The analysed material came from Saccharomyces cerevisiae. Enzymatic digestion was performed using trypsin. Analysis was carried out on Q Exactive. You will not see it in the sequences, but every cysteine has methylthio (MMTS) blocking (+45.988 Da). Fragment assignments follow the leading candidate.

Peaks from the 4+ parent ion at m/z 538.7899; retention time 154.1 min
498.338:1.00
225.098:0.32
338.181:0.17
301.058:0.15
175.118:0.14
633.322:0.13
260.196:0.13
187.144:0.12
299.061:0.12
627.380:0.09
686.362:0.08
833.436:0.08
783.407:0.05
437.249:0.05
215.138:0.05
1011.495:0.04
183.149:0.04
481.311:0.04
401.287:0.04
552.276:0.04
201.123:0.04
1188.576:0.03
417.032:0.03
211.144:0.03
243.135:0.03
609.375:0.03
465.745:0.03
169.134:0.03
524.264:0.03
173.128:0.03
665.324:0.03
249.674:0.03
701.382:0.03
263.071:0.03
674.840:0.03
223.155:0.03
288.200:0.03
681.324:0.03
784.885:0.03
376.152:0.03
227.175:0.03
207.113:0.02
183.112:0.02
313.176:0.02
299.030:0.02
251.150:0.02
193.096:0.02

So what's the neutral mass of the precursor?
Multiplying (m/z − 1.00728) by 4 gives a neutral mass of 2151.130 Da.

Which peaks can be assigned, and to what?
175.118 → y1
288.200 → y2
401.287 → y3
498.338 → y4
249.674 → y4++
627.380 → y5
225.098 → b2
338.181 → b3
437.249 → b4
552.276 → b5
681.324 → b6
633.322 → b11++
481.311 → y4-NH3
609.375 → y5-H2O
183.149 → int. PL-CO
211.144 → int. PL
215.138 → int. LE-CO
223.155 → int. HI-CO
227.175 → int. LL
243.135 → int. LE
251.150 → int. HI
263.071 → int. DM(ox)
376.152 → int. LDM(ox)

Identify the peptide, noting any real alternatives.
SHIVDEDKLLDM(ox)LEPLLR - 99%

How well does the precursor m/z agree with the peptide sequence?
Referenced to the computed m/z of 538.7884, the error is +2.8 ppm.

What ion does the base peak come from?
At m/z 498.338: y4, corresponding to the last 4 residues (PLLR), charge 1+.

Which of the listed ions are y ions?
y1, y2, y3, y4 and y5.